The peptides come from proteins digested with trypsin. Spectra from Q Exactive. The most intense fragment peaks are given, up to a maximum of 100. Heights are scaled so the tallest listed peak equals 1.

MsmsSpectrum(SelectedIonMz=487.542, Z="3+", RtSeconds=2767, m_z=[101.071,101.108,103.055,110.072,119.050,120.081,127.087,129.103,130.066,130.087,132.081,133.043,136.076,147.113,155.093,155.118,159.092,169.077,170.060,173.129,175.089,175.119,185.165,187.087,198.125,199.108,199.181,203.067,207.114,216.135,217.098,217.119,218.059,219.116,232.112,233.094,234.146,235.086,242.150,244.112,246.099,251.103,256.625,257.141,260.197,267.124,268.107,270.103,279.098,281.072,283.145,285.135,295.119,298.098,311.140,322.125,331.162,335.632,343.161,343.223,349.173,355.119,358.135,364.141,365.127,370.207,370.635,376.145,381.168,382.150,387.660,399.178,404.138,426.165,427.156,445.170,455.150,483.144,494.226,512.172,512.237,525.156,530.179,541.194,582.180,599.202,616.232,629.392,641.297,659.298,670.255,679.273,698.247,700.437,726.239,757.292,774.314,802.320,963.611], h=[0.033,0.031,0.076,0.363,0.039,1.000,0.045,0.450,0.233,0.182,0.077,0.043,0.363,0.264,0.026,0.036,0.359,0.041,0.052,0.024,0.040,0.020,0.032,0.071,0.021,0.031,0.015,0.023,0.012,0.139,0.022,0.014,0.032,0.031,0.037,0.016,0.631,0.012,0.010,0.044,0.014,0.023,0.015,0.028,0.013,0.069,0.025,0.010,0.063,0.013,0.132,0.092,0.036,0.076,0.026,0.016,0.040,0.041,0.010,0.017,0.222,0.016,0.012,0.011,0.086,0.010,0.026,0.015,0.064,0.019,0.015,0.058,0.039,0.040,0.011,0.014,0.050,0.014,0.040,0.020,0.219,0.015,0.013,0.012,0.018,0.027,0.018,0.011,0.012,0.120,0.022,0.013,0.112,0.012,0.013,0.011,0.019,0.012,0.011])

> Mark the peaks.
m/z 147.113: y1 +K
m/z 234.146: y2 +S
m/z 349.173: y3 +D
m/z 175.089: y3^2+
m/z 512.237: y4 +Y
m/z 256.625: y4^2+
m/z 659.298: y5 +F
m/z 399.178: b3 +NFH
m/z 616.232: b5 +C[Carbamidomethyl]G
m/z 802.320: b6 +W
m/z 129.103: y1-H2O
m/z 130.087: y1-NH3
m/z 216.135: y2-H2O
m/z 217.119: y2-NH3
m/z 331.162: y3-H2O
m/z 494.226: y4-H2O
m/z 641.297: y5-H2O
m/z 244.112: b2-H2O
m/z 381.168: b3-H2O
m/z 382.150: b3-NH3
m/z 541.194: b4-H2O
m/z 599.202: b5-NH3
m/z 774.314: a6
m/z 203.067: DS internal
m/z 218.059: C[Carbamidomethyl]G internal
m/z 251.103: YD-CO internal
m/z 257.141: FH-CO internal
m/z 270.103: HC[Carbamidomethyl]-CO internal
m/z 279.098: YD internal
m/z 283.145: FY-CO internal
m/z 285.135: FH internal
m/z 298.098: HC[Carbamidomethyl] internal
m/z 311.140: FY internal
m/z 355.119: HC[Carbamidomethyl]G internal
m/z 404.138: C[Carbamidomethyl]GW internal
m/z 426.165: FYD internal
m/z 445.170: FHC[Carbamidomethyl] internal
m/z 101.108: imm. K
m/z 110.072: imm. H
m/z 120.081: imm. F
m/z 133.043: imm. C(cam)
m/z 136.076: imm. Y
m/z 159.092: imm. W

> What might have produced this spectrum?
  NFHC[Carbamidomethyl]GWFYDSK: very high, 99%

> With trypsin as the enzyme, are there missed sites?
No site was missed.